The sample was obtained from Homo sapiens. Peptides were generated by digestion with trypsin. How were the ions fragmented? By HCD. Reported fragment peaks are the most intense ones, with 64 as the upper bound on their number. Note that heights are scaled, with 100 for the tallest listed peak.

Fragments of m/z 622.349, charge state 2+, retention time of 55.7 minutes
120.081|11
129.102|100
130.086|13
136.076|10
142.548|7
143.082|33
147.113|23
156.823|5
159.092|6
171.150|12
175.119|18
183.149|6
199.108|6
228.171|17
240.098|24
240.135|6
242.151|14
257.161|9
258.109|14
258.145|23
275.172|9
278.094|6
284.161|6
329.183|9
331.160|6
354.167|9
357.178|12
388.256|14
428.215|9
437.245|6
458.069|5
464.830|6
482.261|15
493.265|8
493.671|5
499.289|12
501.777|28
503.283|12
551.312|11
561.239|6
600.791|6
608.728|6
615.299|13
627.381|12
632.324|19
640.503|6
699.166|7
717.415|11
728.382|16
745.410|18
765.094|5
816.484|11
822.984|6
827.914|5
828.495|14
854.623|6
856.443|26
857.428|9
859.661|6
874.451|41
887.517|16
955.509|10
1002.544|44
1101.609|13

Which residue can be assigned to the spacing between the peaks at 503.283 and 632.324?
The peaks are 129.041 apart, matching glutamate (E) with residue mass 129.043.

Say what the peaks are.
147.113 [y1 +K]; 275.172 [y2 +Q]; 388.256 [y3 +L]; 503.283 [y4 +D]; 632.324 [y5 +E]; 745.410 [y6 +L]; 874.451 [y7 +E]; 1002.544 [y8 +K]; 501.777 [y8++]; 1101.609 [y9 +V]; 551.312 [y9++]; 143.082 [b1 +[Carbamyl]-V]; 242.151 [b2 +V]; 499.289 [b4 +KE]; 856.443 [b7 +LED]; 129.102 [y1-H2O]; 130.086 [y1-NH3]; 257.161 [y2-H2O]; 258.145 [y2-NH3]; 615.299 [y5-NH3]; 728.382 [y6-NH3]; 857.428 [y7-NH3]; 493.265 [y8-NH3++]; 482.261 [b4-NH3]; 228.171 [internal-VK]; 357.178 [internal-DLQ]

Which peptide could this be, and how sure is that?
[Carbamyl]-VVKELEDLQK
Probability correct: 0.99
Could also be: -

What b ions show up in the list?
b1, b2, b4 and b7.

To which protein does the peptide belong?
Ubiquitin/ISG15-conjugating enzyme E2 L6 (UBE2L6, O14933), residues 7 to 16.